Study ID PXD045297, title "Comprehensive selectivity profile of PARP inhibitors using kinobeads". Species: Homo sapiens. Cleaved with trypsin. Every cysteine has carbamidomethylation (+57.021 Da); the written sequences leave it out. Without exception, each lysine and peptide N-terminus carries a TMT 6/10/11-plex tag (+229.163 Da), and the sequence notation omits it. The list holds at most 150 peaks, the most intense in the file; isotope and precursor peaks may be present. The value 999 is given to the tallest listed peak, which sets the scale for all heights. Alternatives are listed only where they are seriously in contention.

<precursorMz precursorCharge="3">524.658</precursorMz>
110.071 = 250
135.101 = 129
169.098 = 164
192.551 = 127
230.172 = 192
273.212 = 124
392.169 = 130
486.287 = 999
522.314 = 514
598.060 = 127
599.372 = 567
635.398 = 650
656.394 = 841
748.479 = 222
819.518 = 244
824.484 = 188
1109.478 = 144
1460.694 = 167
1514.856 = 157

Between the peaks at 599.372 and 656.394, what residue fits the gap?
A difference of 57.022 is observed; it matches glycine (G), residue mass 57.021.

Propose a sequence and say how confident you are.
AQGLGPALLHRPL
ID confidence: 0.99
Alternative assignments: none found

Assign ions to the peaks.
110.071: immonium H
169.098: int. PA
230.172: cleaved tag
273.212: a1
486.287: b3
522.314: y4
599.372: b4
635.398: y5
656.394: b5
748.479: y6
819.518: y7
824.484: b7

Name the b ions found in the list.
b3, b4, b5 and b7.

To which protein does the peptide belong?
Mitogen-activated protein kinase kinase kinase 6 (MAP3K6, O95382), residues 1068 to 1080.

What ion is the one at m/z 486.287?
m/z 486.287 corresponds to b3, i.e. the first 3 residues (AQG), charge 1+.

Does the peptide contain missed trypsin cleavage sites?
Missed cleavages: none.